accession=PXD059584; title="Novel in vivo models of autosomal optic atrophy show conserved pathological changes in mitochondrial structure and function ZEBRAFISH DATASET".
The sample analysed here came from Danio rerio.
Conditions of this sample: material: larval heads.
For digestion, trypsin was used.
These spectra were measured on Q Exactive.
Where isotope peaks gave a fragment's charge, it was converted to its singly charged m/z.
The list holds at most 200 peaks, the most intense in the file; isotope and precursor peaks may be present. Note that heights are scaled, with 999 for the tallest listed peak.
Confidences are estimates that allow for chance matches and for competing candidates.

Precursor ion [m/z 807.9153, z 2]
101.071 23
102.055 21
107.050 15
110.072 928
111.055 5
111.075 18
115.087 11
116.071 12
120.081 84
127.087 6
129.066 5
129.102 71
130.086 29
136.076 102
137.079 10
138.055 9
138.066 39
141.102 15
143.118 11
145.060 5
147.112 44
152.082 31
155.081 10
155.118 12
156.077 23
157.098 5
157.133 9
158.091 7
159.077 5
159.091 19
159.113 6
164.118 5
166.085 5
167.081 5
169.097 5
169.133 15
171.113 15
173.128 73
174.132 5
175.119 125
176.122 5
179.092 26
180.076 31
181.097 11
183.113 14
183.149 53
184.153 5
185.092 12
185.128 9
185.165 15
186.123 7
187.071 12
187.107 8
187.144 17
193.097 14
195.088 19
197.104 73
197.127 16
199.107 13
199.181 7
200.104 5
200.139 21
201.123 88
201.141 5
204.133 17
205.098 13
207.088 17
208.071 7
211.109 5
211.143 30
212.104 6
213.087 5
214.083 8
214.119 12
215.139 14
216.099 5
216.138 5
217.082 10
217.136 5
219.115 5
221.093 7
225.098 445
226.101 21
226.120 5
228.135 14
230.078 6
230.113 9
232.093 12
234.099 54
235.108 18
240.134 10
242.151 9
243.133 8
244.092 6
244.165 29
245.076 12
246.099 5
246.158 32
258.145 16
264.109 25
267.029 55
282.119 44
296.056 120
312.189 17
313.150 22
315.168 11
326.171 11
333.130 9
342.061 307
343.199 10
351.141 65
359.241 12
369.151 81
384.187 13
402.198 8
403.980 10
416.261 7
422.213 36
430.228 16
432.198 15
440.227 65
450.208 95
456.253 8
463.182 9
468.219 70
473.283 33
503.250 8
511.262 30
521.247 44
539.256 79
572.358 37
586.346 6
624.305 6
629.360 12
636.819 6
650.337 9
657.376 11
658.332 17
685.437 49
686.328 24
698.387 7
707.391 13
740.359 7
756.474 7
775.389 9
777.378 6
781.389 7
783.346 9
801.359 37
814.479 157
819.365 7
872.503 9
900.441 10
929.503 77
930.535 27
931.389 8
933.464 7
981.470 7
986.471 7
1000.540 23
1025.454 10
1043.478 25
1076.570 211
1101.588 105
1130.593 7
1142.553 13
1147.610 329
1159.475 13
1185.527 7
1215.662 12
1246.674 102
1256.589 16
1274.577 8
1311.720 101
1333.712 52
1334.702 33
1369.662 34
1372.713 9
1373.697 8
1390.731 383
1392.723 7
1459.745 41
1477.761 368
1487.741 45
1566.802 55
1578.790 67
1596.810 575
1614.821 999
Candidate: HSGSVAFDEIVNIAR - confident
PTMs: none
Molecular formula: C70H111N21O23
Share of listed intensity explained: 64%
From protein: Large ribosomal subunit protein uL11 (rpl12, Q7ZUG1)
Protein's organism: Danio rerio
Fragment ions: 175.119 (y1), 246.158 (y2), 359.241 (y3), 473.283 (y4), 572.358 (y5), 685.437 (y6), 814.479 (y7), 929.503 (y8), 1076.570 (y9), 1147.610 (y10), 1246.674 (y11), 1333.712 (y12), 1390.731 (y13), 1477.761 (y14), 225.098 (b2), 282.119 (b3), 369.151 (b4), 468.219 (b5), 539.256 (b6), 686.328 (b7), 801.359 (b8), 1043.478 (b10), 1142.553 (b11), 1256.589 (b12), 1369.662 (b13), 158.091 (y1-NH3), 456.253 (y4-NH3), 1130.593 (y10-NH3), 1372.713 (y13-H2O), 1373.697 (y13-NH3), 1459.745 (y14-H2O), 207.088 (b2-H2O), 264.109 (b3-H2O), 351.141 (b4-H2O), 450.208 (b5-H2O), 521.247 (b6-H2O), 783.346 (b8-H2O), 197.104 (a2), 440.227 (a5), 511.262 (a6), 658.332 (a7), 1614.821 (prec), 143.118 (internal VA-CO), 145.060 (internal SG), 157.133 (internal IA-CO), 159.113 (internal SV-CO), 169.097 (internal SV-H2O), 171.113 (internal VA), 185.128 (internal IA), 186.123 (internal VN-CO), 187.107 (internal SV), 200.139 (internal NI-CO), 214.083 (internal SGS-H2O), 214.119 (internal VN), 215.139 (internal EI-CO), 217.082 (internal DE-CO), 219.115 (internal AF), 228.135 (internal NI), 232.093 (internal SGS), 240.134 (internal SVA-H2O), 243.133 (internal EI), 245.076 (internal DE), 258.145 (internal SVA), 315.168 (internal GSVA), 463.182 (internal AFDE), 102.055 (imm(E)), 110.072 (imm(H)), 120.081 (imm(F)), 111.075 (imm(H) isotope), 176.122 (y1 isotope), 201.141 (internal NI-CO isotope), 226.101 (b2 isotope)